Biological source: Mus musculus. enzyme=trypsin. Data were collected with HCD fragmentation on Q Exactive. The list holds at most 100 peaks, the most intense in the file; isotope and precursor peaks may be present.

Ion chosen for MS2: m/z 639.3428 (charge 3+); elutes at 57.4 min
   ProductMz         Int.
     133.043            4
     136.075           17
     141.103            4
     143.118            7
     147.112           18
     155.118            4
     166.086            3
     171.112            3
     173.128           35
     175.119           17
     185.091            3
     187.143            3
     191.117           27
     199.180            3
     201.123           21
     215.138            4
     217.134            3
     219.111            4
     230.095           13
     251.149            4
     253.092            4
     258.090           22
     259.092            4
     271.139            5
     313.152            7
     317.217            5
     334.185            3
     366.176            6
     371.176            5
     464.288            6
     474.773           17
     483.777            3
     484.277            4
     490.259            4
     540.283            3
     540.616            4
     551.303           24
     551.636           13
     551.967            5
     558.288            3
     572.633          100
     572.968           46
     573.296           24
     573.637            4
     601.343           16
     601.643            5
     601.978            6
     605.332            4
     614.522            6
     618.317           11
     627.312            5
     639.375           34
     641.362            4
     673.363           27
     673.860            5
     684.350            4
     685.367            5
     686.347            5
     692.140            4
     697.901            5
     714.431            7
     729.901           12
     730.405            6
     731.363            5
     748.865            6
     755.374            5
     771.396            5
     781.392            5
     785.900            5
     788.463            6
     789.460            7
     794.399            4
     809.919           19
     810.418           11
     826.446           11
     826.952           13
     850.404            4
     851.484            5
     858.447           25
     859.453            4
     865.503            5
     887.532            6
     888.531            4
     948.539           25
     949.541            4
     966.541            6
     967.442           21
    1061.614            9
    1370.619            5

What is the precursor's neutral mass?
M = (m/z − 1.00728) × 3 = 1915.007 Da.

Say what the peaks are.
147.112 [y_1 +K] | 317.217 [y_3 +GL] | 464.288 [y_4 +F] | 601.343 [y_5 +H] | 714.431 [y_6 +L] | 851.484 [y_7 +H] | 948.539 [y_8 +P] | 474.773 [y_8++] | 1061.614 [y_9 +L] | 673.363 [y_11++ +HM[+15.9949]] | 729.901 [y_12++ +L] | 809.919 [y_13++ +C[+57.0215]] | 540.283 [y_13+++] | 858.447 [y_14++ +P] | 572.633 [y_14+++] | 601.643 [y_15+++ +S] | 201.123 [b_2 +LS] | 641.362 [y_11-CH4SO++] | 697.901 [y_12-CH4SO++] | 826.446 [y_14-CH4SO++] | 173.128 [a_2] | 371.176 [PC[+57.0215]L internal] | 133.043 [imm(C(cam))] | 540.616 [y_13+++ M+1] | 572.968 [y_14+++ M+1] | 601.978 [y_15+++ M+1] | 673.860 [y_11++ M+1] | 730.405 [y_12++ M+1] | 810.418 [y_13++ M+1] | 826.952 [y_14-CH4SO++ M+1] | 949.541 [y_8 M+1]

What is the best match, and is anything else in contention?
LSPC[+57.0215]LHM[+15.9949]LPHLHFGLK (good, 90%)